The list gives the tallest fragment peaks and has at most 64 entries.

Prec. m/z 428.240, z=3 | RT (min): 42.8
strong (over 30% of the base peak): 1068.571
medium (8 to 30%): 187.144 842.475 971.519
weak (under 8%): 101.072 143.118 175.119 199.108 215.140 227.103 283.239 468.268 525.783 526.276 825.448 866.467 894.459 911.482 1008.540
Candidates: {"TIPEAFRGVHR": "high, 99%"}
Modifications: none
Calculated mass: 1281.6942 Da
Bond coverage: 4 of 10
Protein: Chloride intracellular channel protein 1 (CLIC1, O00299)
Species: Homo sapiens
Precursor neutral mass: 1281.698 Da
Residues the ladder does not order: T1-I2, P3-E4, A5-R7, G8-H10
Fragment assignments: y1 = 175.119 | a2 = 187.144 | internal-PE-28 = 199.108 | b2 = 215.140 | internal-PE = 227.103 | y4 = 468.268 | y9-18^2 = 525.783 | y9-17^2 = 526.276 | y7-17 = 825.448 | y7 = 842.475 | y9 = 1068.571

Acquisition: Sample species: Homo sapiens. Conditions of this sample: extract: MHC class I immunoprecipitated peptides. The analysis was done without digesting the sample with a protease. The peptides were measured on orbitrap.